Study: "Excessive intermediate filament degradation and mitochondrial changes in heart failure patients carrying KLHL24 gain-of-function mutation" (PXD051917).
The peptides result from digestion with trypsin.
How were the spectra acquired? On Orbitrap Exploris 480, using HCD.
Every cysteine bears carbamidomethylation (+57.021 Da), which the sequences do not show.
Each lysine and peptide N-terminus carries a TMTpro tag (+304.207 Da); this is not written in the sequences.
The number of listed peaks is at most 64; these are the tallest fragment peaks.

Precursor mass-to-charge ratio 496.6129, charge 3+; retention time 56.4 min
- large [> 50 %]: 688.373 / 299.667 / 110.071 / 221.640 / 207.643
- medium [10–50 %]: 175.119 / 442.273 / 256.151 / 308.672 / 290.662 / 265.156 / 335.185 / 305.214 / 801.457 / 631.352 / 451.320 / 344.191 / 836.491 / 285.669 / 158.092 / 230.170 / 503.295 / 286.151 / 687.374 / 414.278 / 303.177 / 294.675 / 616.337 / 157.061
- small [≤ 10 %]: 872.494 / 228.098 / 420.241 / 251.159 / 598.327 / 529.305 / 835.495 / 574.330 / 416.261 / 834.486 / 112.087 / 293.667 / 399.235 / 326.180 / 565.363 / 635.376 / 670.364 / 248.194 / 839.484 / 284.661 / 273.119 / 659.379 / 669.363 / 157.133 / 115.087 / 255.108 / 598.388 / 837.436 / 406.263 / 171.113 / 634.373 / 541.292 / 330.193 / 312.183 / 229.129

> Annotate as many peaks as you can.
y1 +R 175.12, y3 +GA 303.18, y4 +L 416.26, y5 +S 503.30, y6 +A 574.33, y7 +G 631.35, y8 +G 688.37, y9 +L 801.46, y10 +A 872.49, b1 +H 442.27, b1^2 221.64, b2 +S 529.31, b2^2 265.16, b3 +S 616.34, b3^2 308.67, b4 +A 687.37, b4^2 344.19, y1-17 158.09, y2-17 229.13, y3-17 286.15, y4-17 399.24, y8-18 670.36, b2-18^2 256.15, b3-18 598.33, b3-18^2 299.67, b4-18 669.36, b4-18^2 335.19, b6-18^2 420.24, a1 414.28, a4 659.38, int LG 171.11, int GGAS 273.12, H immonium 110.07, R-17 immonium 112.09, intact tag 305.21

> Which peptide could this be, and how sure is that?
HSSALGGASLGAR, 99%